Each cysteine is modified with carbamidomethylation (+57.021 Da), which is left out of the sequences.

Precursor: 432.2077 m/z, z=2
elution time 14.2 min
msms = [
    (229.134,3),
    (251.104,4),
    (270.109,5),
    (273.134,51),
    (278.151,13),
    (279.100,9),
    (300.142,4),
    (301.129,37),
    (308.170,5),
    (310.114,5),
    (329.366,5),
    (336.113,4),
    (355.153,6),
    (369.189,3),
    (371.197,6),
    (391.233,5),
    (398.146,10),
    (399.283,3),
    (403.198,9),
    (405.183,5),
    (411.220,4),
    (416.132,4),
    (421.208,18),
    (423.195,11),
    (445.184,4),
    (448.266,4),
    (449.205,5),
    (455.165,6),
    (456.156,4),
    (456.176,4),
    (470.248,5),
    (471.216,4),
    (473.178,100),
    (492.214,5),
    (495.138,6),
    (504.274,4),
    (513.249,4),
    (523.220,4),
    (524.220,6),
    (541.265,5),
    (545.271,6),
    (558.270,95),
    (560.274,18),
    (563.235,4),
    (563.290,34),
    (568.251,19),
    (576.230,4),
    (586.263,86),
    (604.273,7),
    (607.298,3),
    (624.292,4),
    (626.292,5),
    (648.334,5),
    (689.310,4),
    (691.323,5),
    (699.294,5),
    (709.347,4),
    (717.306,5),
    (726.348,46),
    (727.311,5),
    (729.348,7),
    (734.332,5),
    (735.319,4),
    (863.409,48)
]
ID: HYDGLMK
Probability: 0.99
Modified residues: none | Precursor mass error: +0.1 ppm | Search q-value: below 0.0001 | Protein's organism: Flavobacterium johnsoniae | Stretches of unproven order: none
Matched peaks:
273.13  a2
278.15  y2
301.13  b2
391.23  y3
398.15  b3-H2O
423.20  precursor-H2O++
445.18  a4
448.27  y4
449.21  int. YDGL
455.17  b4-H2O
473.18  b4
545.27  y5-H2O
558.27  a5
563.29  y5
568.25  b5-H2O
586.26  b5
689.31  a6
699.29  b6-H2O
717.31  b6
726.35  y6
863.41  precursor

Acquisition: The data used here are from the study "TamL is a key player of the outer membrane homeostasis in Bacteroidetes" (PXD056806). organism=Flavobacterium johnsoniae. The study asks what the TamA-like lipoprotein TamL does in the Bacteroidota Flavobacterium johnsoniae, using an IPTG-controlled TamL depletion strain. Cells were grown with IPTG (TamL expressed) or without it (TamL depleted), and outer membrane fractions and outer membrane vesicles were compared by label-free proteomics, with lipidomics and pull-downs as further analyses. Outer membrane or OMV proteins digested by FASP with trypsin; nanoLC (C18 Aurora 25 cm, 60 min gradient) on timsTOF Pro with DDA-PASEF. Experimental condition: medium: CYE medium. Digestion of the proteins employed trypsin. Instrument | timsTOF Pro.